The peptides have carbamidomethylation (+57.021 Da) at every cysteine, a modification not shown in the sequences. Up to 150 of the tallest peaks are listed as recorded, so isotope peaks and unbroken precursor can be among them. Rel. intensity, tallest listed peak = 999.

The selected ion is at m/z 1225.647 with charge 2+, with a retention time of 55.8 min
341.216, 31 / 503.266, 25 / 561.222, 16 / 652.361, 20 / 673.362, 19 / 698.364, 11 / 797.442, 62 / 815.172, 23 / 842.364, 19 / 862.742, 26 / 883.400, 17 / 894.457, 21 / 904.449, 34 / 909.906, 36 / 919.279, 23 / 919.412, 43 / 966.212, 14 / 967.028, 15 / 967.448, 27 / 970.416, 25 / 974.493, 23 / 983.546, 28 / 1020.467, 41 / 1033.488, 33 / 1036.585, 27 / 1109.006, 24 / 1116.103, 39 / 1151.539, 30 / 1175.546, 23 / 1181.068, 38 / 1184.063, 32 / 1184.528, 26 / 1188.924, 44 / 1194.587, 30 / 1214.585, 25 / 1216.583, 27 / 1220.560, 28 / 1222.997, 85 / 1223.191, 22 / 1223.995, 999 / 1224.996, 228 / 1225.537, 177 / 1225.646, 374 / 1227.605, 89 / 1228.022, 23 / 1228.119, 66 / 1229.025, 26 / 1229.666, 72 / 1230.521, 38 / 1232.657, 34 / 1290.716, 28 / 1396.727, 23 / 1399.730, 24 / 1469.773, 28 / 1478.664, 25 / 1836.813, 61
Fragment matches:
y_5: 503.266
y_7: 673.362
y_15: 1396.727
b_7: 698.364
b_8: 797.442
b_10: 983.546
b_11-H2O: 1036.585
p++: 1225.646
Peptide matches:
1. VVDPSSIVSVAPVGGENVAAVAPGMK [60%]
2. none of these [40%]
Neutral mass: 2449.279 Da

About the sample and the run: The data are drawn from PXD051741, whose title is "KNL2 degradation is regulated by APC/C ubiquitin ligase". Material from Arabidopsis thaliana was analysed. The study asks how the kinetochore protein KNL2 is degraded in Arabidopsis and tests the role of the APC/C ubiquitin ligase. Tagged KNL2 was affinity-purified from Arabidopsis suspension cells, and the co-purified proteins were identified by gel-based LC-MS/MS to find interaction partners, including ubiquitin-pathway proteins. Experimental condition: extract: IgG bead affinity purification, in-gel tryptic digest. Protease: trypsin. Note that the instrument was maXis.